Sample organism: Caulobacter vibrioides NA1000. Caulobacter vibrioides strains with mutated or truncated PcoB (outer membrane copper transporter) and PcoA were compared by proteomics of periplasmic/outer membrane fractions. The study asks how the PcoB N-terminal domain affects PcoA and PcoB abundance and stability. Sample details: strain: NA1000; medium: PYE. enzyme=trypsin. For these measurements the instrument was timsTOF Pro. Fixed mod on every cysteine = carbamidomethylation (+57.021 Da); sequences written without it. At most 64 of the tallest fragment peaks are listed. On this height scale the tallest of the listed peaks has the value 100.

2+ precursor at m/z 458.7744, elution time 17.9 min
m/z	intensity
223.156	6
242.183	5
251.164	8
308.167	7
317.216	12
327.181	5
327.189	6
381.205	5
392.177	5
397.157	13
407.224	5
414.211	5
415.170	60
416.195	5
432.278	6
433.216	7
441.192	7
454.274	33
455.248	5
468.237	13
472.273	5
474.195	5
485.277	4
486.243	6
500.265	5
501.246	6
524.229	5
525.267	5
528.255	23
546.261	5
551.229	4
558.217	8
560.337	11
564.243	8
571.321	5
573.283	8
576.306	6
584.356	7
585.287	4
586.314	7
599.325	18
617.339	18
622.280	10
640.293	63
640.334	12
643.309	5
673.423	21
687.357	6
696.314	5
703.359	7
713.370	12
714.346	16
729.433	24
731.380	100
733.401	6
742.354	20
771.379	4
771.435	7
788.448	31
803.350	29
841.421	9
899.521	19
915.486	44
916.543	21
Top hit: KDLQTALK (more likely than not); else KGLADTALK (less likely)
Assignments, assuming the first: {"242.183": "y2-H2O", "432.278": "y4", "468.237": "b4-NH3", "485.277": "b4", "560.337": "y5", "586.314": "b5", "640.334": "b6-NH3", "673.423": "y6", "788.448": "y7", "916.543": "parent"}